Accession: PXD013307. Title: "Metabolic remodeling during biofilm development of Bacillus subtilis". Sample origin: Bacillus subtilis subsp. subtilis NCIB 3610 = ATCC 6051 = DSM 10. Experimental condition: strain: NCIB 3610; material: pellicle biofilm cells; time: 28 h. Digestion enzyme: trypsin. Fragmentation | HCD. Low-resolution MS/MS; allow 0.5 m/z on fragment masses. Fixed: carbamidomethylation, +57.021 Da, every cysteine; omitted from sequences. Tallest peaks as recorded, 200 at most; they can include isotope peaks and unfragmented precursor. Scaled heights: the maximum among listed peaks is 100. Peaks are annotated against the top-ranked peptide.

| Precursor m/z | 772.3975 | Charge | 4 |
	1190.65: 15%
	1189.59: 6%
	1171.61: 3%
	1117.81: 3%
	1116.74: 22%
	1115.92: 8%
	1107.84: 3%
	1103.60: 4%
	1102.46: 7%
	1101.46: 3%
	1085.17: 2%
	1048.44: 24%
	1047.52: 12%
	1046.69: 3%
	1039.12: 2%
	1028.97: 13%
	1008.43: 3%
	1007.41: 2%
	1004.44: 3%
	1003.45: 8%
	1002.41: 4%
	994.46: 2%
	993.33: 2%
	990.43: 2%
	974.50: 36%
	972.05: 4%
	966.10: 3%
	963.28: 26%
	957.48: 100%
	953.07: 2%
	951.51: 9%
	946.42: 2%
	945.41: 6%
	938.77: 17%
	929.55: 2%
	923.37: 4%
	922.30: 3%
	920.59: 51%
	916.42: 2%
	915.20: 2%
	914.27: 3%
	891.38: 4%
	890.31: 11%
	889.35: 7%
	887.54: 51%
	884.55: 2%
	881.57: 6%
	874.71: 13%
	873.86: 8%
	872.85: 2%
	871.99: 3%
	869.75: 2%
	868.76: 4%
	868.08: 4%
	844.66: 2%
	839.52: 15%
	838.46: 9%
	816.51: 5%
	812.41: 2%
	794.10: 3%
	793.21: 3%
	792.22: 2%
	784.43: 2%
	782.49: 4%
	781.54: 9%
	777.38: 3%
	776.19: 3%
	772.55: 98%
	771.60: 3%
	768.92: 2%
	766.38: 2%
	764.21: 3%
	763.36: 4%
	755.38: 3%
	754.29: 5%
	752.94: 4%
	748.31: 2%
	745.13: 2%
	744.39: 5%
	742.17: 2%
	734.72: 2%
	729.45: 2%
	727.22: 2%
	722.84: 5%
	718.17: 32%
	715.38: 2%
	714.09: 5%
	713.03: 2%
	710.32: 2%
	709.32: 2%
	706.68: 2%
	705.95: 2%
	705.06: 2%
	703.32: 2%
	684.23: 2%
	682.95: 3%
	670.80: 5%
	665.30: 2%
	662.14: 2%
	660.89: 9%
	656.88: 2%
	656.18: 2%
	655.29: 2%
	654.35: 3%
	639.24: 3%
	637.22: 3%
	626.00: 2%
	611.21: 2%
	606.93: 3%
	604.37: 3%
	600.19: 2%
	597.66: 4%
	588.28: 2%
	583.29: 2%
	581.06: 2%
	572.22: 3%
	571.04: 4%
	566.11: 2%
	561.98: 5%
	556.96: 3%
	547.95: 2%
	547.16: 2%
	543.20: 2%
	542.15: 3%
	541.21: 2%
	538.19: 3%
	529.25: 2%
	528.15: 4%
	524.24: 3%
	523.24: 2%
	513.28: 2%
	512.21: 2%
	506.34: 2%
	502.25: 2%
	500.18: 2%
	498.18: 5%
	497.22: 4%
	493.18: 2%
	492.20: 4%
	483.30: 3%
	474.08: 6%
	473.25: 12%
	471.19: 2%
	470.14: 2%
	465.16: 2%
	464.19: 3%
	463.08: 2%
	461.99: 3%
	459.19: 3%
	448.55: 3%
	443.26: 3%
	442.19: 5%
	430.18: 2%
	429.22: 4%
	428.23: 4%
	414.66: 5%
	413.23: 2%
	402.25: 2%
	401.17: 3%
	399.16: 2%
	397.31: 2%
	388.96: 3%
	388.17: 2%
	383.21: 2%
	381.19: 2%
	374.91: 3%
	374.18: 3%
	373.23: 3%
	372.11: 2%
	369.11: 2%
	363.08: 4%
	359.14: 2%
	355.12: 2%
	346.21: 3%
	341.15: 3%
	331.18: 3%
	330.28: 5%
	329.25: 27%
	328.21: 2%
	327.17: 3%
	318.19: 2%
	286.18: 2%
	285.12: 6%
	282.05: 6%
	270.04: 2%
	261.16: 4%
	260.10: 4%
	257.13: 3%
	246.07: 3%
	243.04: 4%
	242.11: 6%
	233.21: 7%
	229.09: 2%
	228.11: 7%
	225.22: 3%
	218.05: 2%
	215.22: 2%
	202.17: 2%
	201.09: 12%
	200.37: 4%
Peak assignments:
363.08  y3
473.25  y8++
660.89  y11++
781.54  y14++
873.86  y16++
938.77  y17++
974.50  y18++
1047.52  y19++
1115.92  y20++
887.54  y24+++
920.59  y25+++
201.09  b2
329.25  b3
428.23  b4
709.32  b7
1190.65  y10-NH3
838.46  y15++ or b8-H2O
839.52  b8-NH3 or y22+++
Leading candidate: SIQVGSHFHFAEANGALLFDRELAIGMR
Estimated probability: 99%
Monoisotopic mass: 3085.5556 Da | Intensity explained: 26% | Backbone bonds with an ion: 13 of 27 | Protein match: Urease subunit beta (ureB, P71035) | Residues: 33-60 | Species: Bacillus subtilis | Observed mass: 3085.561 Da | Residues whose order the peaks leave open: S1-I2, G5-H7, A13-N14, G15-L17, L18-D20, R21-I25, G26-R28